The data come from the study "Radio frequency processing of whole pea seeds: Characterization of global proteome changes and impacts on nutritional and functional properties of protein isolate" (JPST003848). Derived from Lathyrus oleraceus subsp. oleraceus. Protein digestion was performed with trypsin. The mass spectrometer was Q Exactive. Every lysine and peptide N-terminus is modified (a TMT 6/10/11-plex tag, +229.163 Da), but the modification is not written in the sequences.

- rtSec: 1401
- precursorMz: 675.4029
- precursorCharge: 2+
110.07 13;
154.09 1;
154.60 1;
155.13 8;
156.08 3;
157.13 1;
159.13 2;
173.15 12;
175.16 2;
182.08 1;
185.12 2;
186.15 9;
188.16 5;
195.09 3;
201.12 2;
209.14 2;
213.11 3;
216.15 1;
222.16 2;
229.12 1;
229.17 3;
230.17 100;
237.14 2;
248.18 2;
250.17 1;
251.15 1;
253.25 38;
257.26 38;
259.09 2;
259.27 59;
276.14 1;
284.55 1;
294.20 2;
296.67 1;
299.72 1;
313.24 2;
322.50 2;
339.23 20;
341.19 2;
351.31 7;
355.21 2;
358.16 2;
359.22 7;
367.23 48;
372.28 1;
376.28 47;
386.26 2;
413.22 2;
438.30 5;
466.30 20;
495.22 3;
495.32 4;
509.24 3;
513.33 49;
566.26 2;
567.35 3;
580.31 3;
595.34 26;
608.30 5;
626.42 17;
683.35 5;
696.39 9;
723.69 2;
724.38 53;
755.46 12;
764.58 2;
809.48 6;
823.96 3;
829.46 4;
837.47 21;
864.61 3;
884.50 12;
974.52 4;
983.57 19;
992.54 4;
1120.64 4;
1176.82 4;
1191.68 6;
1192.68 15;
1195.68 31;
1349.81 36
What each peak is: 376.28: y_1, 513.33: y_2, 626.42: y_3, 755.46: y_4, 884.50: y_5, 983.57: y_6, 367.23: b_1, 466.30: b_2, 595.34: b_3, 724.38: b_4, 837.47: b_5, 974.52: b_6, 495.32: y_2-H2O, 339.23: a_1, 438.30: a_2, 567.35: a_3, 696.39: a_4, 809.48: a_5, 201.12: VE-CO internal, 229.12: VE internal, 251.15: IH internal, 259.09: EE internal, 358.16: VEE internal, 509.24: EEIH internal, 110.07: H immonium, 230.17: cleaved tag
Assignment: HVEEIHK
Assignment confidence: firm, 99%
Also possible: none
Mods: only the fixed ones; Chemical formula: C55[13C]8H102N14[15N]2O16; Precursor error: +3.2 ppm; Matched intensity: 58%; Protein match: Late embryogenesis abundant protein ECP63-like domain-containing protein (KIW84_062107, A0A9D5A5D8); Species: Pisum sativum; Measured neutral mass: 1348.791 Da